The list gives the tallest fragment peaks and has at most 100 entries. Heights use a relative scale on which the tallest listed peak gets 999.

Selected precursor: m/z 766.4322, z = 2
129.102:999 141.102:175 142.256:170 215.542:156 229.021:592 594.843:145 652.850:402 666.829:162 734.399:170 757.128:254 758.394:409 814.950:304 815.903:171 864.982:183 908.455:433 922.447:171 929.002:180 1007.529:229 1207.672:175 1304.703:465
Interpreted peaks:
908.455 y8
1007.529 y9
1304.703 y12
652.850 y12^2
Candidates, best first:
* KVPSLVGSFIRSQN: about even, 60%
Neutral mass: 1530.850 Da

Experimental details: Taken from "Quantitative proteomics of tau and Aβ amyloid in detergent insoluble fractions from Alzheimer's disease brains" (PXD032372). Sample source (organism): Homo sapiens. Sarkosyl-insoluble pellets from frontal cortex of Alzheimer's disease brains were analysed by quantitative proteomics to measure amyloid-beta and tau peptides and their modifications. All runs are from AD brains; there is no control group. Recorded for this sample: material: frontal cortex; clinical group: Alzheimer's disease. The digestion used Lys-N. Instrument: Orbitrap Eclipse; fragmentation: HCD.